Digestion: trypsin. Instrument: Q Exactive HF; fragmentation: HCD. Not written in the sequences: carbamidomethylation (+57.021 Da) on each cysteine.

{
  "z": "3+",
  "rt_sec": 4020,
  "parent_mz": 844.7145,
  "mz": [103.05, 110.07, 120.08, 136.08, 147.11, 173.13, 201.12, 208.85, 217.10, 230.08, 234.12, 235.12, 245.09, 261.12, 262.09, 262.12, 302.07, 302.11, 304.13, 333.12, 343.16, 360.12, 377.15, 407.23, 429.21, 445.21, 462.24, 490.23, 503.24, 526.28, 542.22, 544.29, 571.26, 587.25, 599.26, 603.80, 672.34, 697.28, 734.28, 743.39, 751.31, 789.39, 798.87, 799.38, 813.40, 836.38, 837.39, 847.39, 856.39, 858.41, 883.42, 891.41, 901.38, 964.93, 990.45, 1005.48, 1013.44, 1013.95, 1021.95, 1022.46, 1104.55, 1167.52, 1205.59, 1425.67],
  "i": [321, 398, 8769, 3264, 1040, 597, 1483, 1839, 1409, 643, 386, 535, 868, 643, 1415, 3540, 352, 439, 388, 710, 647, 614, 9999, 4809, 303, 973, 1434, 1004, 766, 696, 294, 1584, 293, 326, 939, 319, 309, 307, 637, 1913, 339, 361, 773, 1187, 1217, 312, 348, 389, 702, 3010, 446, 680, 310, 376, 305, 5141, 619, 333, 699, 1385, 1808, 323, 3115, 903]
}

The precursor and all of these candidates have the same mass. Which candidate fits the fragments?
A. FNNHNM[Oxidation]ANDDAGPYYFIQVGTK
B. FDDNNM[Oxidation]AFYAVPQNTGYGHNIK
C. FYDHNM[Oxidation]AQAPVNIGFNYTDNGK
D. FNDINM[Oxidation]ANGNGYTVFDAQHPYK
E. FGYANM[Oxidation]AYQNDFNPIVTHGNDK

Option: D; peptide: FNDINM[Oxidation]ANGNGYTVFDAQHPYK. How many b and y ions match? 3 for A, 1 for B, 1 for C, 18 for D and 2 for E.

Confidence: 99%
Interpreted peaks: {"110.07": "imm H", "120.08": "imm F", "136.08": "imm Y", "147.11": "y1", "173.13": "TV-28 internal", "201.12": "TV internal", "230.08": "ND internal", "234.12": "a2", "245.09": "b2-17", "261.12": "PY internal", "262.09": "NM[Oxidation] internal", "262.12": "b2", "333.12": "NM[Oxidation]A internal", "343.16": "NDI internal", "360.12": "b3-17", "377.15": "b3", "407.23": "y3", "462.24": "a4", "490.23": "b4", "503.24": "y8(2+)", "526.28": "y4-18", "544.29": "y4", "587.25": "b5-17", "672.34": "y5", "734.28": "b6-17", "743.39": "y6", "751.31": "b6", "798.87": "y14(2+)", "799.38": "y14(2+)+i", "858.41": "y7", "964.93": "y17(2+)", "1005.48": "y8", "1013.44": "y18-17(2+)", "1021.95": "y18(2+)", "1022.46": "y18(2+)+i", "1104.55": "y9", "1205.59": "y10", "1425.67": "y12"}